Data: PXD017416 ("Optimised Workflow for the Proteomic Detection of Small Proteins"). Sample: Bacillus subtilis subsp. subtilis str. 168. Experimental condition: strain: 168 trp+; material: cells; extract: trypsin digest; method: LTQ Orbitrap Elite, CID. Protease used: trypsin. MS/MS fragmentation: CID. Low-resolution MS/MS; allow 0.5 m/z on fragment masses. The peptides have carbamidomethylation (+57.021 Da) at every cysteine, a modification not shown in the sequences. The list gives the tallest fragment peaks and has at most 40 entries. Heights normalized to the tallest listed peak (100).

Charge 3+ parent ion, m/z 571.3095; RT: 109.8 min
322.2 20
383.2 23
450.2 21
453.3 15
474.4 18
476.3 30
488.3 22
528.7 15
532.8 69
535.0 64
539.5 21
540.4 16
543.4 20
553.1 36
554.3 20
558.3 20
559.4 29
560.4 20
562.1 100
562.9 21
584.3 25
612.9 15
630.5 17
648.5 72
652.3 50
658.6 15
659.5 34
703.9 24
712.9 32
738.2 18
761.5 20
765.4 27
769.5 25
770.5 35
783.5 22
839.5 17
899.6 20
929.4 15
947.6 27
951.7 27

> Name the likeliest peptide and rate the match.
HTAQTLIGEICTVLR, firm, 99%

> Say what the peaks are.
y_4 488.3, y_5 648.5, y_6 761.5, y_8 947.6, y_8 2+ 474.4, b_5 539.5, b_6 652.3, b_7 765.4, b_7 2+ 383.2, b_9 951.7, b_9 2+ 476.3, b_10 2+ 532.8, b_11 2+ 612.9, b_13 2+ 712.9, b_14 2+ 769.5, y_5-H2O 630.5, b_13-H2O 2+ 703.9

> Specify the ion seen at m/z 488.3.
Peak m/z 488.3 -> y_4: the last 4 residues (TVLR), charge 1+.